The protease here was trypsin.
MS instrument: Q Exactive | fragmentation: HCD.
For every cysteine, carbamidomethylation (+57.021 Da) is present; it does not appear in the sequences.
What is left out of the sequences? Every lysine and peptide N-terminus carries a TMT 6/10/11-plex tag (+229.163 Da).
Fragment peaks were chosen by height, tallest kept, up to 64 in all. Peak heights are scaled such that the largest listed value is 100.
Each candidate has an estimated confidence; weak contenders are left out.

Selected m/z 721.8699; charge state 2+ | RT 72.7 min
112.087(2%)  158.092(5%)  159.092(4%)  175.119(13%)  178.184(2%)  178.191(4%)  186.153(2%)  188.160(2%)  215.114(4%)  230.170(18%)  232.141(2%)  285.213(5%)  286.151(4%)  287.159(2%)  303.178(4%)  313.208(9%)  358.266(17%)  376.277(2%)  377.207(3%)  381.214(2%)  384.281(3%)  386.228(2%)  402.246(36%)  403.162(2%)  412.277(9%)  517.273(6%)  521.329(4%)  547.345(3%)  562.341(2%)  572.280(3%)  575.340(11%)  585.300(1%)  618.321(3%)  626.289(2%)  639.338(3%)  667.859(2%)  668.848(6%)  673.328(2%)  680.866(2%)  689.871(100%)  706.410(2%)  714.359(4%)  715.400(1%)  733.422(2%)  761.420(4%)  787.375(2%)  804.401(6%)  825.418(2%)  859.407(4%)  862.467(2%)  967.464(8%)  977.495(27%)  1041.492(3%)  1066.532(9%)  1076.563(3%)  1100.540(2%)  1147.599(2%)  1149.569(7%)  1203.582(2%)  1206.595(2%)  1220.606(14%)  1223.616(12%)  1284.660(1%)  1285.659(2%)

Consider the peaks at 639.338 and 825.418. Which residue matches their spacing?
Here the gap is 186.080, a match for tryptophan (W) with its residue mass of 186.079.

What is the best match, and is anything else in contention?
M[Oxidation]VYWTDVAGR (prob. 0.99)

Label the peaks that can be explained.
{"175.119": "y1", "232.141": "y2", "303.178": "y3", "402.246": "y4", "517.273": "y5", "618.321": "y6", "804.401": "y7", "967.464": "y8", "1066.532": "y9", "377.207": "b1", "639.338": "b3", "825.418": "b4", "1041.492": "b6", "158.092": "y1-NH3", "215.114": "y2-NH3", "286.151": "y3-NH3", "787.375": "y7-NH3", "412.277": "b2-CH4SO", "575.340": "b3-CH4SO", "761.420": "b4-CH4SO", "862.467": "b5-CH4SO", "977.495": "b6-CH4SO", "1076.563": "b7-CH4SO", "1147.599": "b8-CH4SO", "689.871": "parent-CH4SO^2", "403.162": "int. WTD", "112.087": "R-NH3 immonium", "159.092": "W immonium", "230.170": "cleaved tag"}